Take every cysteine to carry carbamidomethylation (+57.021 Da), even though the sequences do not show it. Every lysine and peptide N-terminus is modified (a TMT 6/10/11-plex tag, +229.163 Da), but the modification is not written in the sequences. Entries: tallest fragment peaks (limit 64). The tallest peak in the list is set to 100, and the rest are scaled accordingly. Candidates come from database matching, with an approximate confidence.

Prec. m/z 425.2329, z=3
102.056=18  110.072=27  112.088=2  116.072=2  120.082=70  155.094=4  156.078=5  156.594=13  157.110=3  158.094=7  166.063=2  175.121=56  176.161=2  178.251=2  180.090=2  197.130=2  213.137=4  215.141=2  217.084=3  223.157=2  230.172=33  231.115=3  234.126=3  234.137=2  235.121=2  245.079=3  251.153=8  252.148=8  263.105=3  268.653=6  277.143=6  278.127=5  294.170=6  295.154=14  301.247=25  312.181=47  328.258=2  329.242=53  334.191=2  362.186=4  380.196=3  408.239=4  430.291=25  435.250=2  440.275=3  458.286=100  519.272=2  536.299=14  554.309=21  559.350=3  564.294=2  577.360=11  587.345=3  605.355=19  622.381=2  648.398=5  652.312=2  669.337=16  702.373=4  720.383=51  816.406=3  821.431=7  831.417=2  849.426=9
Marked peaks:
175.121 y1 +R
312.181 y2 +H
156.594 y2^2+
213.137 y3^2+ +L
554.309 y4 +E
669.337 y5 +D
816.406 y6 +F
329.242 b1 +V
458.286 b2 +E
605.355 b3 +F
720.383 b4 +D
849.426 b5 +E
157.110 y1-H2O
158.094 y1-NH3
294.170 y2-H2O
295.154 y2-NH3
408.239 y3-NH3
536.299 y4-H2O
268.653 y4-H2O^2+
652.312 y5-NH3
440.275 b2-H2O
587.345 b3-H2O
702.373 b4-H2O
831.417 b5-H2O
301.247 a1
430.291 a2
577.360 a3
821.431 a5
217.084 int(DE-CO)
223.157 int(LH-CO)
245.079 int(DE)
251.153 int(LH)
263.105 int(FD)
362.186 int(ELH-H2O)
380.196 int(ELH)
102.056 immonium E
110.072 immonium H
112.088 immonium R-NH3
120.082 immonium F
230.172 whole tag
ID: VEFDELHR, confident
Mods: only the fixed ones
Calculated monoisotopic mass: 1272.6665 Da
Intensity explained: 91%
Backbone bonds with an ion: 7 of 7
Residues the ladder does not order: none

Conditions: Sampled organism(s): Desulfitobacterium hafniense DCB-2. Sample details: strain: DCB-2; material: cells; extract: OFF-Gel peptide fraction; fraction: 02. Enzyme used for proteolysis: trypsin. Fragment spectra were generated by HCD and measured on Orbitrap Fusion Lumos.